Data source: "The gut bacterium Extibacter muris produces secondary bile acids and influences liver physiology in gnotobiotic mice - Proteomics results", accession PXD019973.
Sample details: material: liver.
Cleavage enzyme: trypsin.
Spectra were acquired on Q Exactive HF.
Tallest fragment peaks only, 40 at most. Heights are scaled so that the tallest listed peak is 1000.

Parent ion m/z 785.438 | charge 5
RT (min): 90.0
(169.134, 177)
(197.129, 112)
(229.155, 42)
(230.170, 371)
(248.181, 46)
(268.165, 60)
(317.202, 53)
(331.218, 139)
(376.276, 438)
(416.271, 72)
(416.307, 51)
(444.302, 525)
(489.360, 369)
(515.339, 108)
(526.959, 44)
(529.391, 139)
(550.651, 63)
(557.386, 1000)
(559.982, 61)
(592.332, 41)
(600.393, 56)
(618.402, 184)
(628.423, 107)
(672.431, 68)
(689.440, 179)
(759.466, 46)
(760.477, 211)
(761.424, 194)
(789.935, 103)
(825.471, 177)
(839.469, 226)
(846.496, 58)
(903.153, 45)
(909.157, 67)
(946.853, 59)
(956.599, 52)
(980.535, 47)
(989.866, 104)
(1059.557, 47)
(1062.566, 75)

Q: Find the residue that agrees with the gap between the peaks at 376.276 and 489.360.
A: The separation is 113.084, consistent with leucine or isoleucine (L/I) at residue mass 113.084.

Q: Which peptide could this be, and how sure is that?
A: [+229.1629]-SVVLMSHLGRPDGVPMPDK[+229.1629]YSLEPVAAELK[+229.1629] [firm, 99%]

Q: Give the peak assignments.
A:
169.13,int. VP-CO
197.13,int. VP
230.17,cleaved tag
268.17,int. PVA
317.20,b1
376.28,y1
416.27,b2
489.36,y2
515.34,b3
526.96,b13+++
559.98,b14+++
592.33,b15+++
600.39,y3-H2O
618.40,y3
628.42,b4
689.44,y4
759.47,b5
760.48,y5
761.42,b12++
789.94,b13++
839.47,b14++
846.50,b6
909.16,b21+++
946.85,b22+++
956.60,y7
989.87,b23+++
1059.56,b18++

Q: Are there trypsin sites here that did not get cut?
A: 1, C-terminal to K19.

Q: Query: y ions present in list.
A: y1, y2, y3, y4, y5 and y7.

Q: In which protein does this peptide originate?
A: Phosphoglycerate kinase 1 (Pgk1, P09411), residues 57 to 86.